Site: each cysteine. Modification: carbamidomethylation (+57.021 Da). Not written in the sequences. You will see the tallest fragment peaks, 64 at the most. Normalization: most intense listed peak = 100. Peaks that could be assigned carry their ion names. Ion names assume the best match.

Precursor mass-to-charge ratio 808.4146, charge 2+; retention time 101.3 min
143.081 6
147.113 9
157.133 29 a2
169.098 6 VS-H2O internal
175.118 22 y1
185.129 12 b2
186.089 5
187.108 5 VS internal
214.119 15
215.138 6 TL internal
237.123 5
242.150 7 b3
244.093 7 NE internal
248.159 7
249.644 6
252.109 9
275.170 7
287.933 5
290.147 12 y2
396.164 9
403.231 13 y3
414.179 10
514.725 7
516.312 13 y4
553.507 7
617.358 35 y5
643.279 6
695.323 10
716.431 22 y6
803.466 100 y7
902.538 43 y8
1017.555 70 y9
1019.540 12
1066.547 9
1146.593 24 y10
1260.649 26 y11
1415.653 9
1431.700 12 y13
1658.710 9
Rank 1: ALGNNEDVSVTLIDR - confident
Mods: none
Mass error: -4.1 ppm
Matched intensity: 74%
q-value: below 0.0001
Protein: NADH:ubiquinone reductase (non-electrogenic) (ndh, Q6MQX0)
Organism: Bdellovibrio bacteriovorus

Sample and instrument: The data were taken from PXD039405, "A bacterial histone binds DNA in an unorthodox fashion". Whole cell extracts or sucrose-gradient fractions digested with LysC/trypsin (iST PreOmics kit); nano-LC C18 with DMSO/formic acid gradients; data-dependent positive mode on Q Exactive (HCD) or LTQ Orbitrap Velos (CID); MaxQuant label-free quantification. Sample conditions: organism: Bdellovibrio bacteriovorus; material: cells; extract: whole cell extract; method: Q Exactive, HCD, 120 min gradient. Proteins were subjected to digestion with trypsin. Fragmented by HCD.